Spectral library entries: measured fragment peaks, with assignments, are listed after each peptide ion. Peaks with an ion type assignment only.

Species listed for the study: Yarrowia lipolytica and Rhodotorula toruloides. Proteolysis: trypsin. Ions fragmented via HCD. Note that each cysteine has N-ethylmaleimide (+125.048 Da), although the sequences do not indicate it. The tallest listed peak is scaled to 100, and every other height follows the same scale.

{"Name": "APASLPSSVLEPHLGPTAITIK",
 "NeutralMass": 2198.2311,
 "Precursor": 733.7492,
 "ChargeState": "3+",
 "peakList": [[129.1014,2,"y(1)-H2O"],[141.1009,7,"a(2)"],[147.1113,2,"y(1)"],[169.0958,8,"b(2)"],[235.1169,2,"int(PH)"],[238.1183,3,"int(PAS-H2O)"],[240.1317,5,"b(3)"],[256.1272,3,"int(PAS)"],[260.1946,2,"y(2)"],[309.1541,5,"b(4)-H2O"],[327.1644,6,"b(4)"],[369.2130,4,"int(PASL)"],[412.2536,9,"a(5)"],[422.2382,8,"b(5)-H2O"],[440.2487,11,"b(5)"],[484.2749,3,"int(PSSVL)"],[525.8140,2,"y(10)^2+"],[574.3429,10,"y(11)^2+"],[613.3188,5,"int(PSSVLE)"],[643.8401,2,"b(13)^2+"],[710.0717,15,"y(21)^3+"],[727.7438,5,"parent-H2O^3+"],[800.4862,9,"y(8)"],[831.9783,4,"y(16)^2+"],[871.4944,4,"y(17)-H2O^2+"],[880.4992,100,"y(17)^2+"],[913.5709,4,"y(9)"],[937.0400,9,"y(18)^2+"],[980.5577,16,"y(19)^2+"],[1016.0753,14,"y(20)^2+"],[1052.5615,3,"b(11)"],[1147.6798,21,"y(11)"],[1276.7220,3,"y(12)"],[1389.8013,3,"y(13)"],[1399.7383,3,"b(14)"]]}
Match confidence: 99%

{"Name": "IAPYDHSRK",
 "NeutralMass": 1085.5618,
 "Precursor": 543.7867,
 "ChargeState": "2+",
 "peakList": [[110.0709,9,"imm(H)"],[129.1019,3,"y(1)-H2O"],[136.0755,14,"imm(Y)"],[147.1124,4,"y(1)"],[157.1334,8,"a(2)"],[185.1285,7,"b(2)"],[233.1290,3,"int(PY-CO)"],[261.1238,2,"int(PY)"],[376.1512,4,"int(PYD)"],[403.1979,1,"y(6)^2+"],[442.7234,8,"y(7)-H2O^2+"],[443.2162,2,"y(7)-NH3^2+"],[451.7294,100,"y(7)^2+"],[478.2431,3,"y(8)-H2O^2+"],[487.2481,18,"y(8)^2+"],[527.3069,8,"y(4)"],[534.7804,6,"parent-H2O^2+"],[642.3343,6,"y(5)"],[787.3867,4,"y(6)-H2O"],[805.3954,10,"y(6)"],[902.4518,19,"y(7)"],[973.4855,2,"y(8)"]]}
Match confidence: 99%

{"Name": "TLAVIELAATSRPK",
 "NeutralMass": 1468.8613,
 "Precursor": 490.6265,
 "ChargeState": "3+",
 "peakList": [[129.1019,7,"y(1)-H2O"],[130.0858,4,"y(1)-NH3"],[143.1177,10,"int(AV-CO)"],[147.1124,12,"y(1)"],[171.1123,7,"int(AV)"],[185.1274,4,"int(LA)"],[187.1440,94,"a(2)"],[213.1588,3,"int(VI)"],[215.1390,33,"b(2)"],[243.1344,8,"int(IE)"],[244.1658,12,"y(2)"],[284.1967,7,"int(LAV)"],[286.1760,6,"b(3)"],[330.1947,4,"y(6)^2+"],[342.2047,4,"int(VIE)"],[356.2219,4,"int(IEL)"],[385.2479,3,"b(4)"],[413.2406,7,"int(AVIE)"],[422.2572,5,"y(8)^2+"],[486.7804,6,"y(9)^2+"],[487.3004,7,"y(4)"],[543.3213,21,"y(10)^2+"],[588.3459,19,"y(5)"],[592.8565,19,"y(11)^2+"],[619.3697,7,"y(12)-H2O^2+"],[627.3723,4,"b(6)"],[628.3750,100,"y(12)^2+"],[659.3868,30,"y(6)"],[684.9192,7,"y(13)^2+"],[730.4231,35,"y(7)"],[843.5076,17,"y(8)"],[972.5556,18,"y(9)"],[1085.6415,7,"y(10)"]]}
Match confidence: 99%

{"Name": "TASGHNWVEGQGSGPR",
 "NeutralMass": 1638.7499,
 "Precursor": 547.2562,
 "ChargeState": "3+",
 "peakList": [[110.0708,7,"imm(H)"],[145.0959,46,"a(2)"],[159.0916,5,"imm(W)"],[173.0910,23,"b(2)"],[175.1194,8,"y(1)"],[186.0866,11,"int(GQ)"],[272.1718,7,"y(2)"],[292.1491,10,"y(6)-H2O^2+"],[329.1917,13,"y(3)"],[377.6659,10,"b(7)^2+"],[416.2222,17,"y(4)"],[418.1937,5,"b(8)-H2O^2+"],[454.2039,7,"b(5)"],[473.2454,79,"y(5)"],[491.7242,8,"b(9)^2+"],[568.2451,8,"b(6)"],[601.3042,23,"y(6)"],[641.3011,13,"y(7)-NH3"],[653.3067,7,"y(12)-H2O^2+"],[658.3259,79,"y(7)"],[662.3121,12,"y(12)^2+"],[725.3374,13,"y(14)-H2O^2+"],[734.3380,57,"y(14)^2+"],[736.3199,6,"b(7)-H2O"],[754.3246,44,"b(7)"],[769.3574,13,"y(8)-H2O"],[770.3398,14,"y(8)-NH3"],[787.3671,100,"y(8)"],[853.3930,31,"b(8)"],[886.4350,19,"y(9)"],[982.4343,15,"b(9)"],[1072.5184,9,"y(10)"],[1186.5620,10,"y(11)"]]}
Match confidence: 99%

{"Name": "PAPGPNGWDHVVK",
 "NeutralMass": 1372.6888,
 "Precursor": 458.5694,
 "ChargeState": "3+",
 "peakList": [[110.0702,31,"imm(H)"],[129.1013,20,"y(1)-H2O"],[130.0849,14,"y(1)-NH3"],[141.1010,78,"a(2)"],[147.1114,23,"y(1)"],[169.0958,40,"b(2)"],[246.1798,14,"y(2)"],[323.1703,14,"b(4)"],[402.5394,48,"y(11)^3+"],[526.2662,17,"y(9)^2+"],[546.2645,9,"y(10)-NH3^2+"],[554.7789,20,"y(10)^2+"],[594.3017,9,"y(11)-H2O^2+"],[594.7935,21,"y(11)-NH3^2+"],[597.3336,9,"y(5)"],[603.3055,100,"y(11)^2+"],[638.8246,15,"y(12)^2+"],[840.4391,15,"y(7)"],[954.4747,9,"y(8)"],[1108.5604,12,"y(10)"]]}
Match confidence: 99%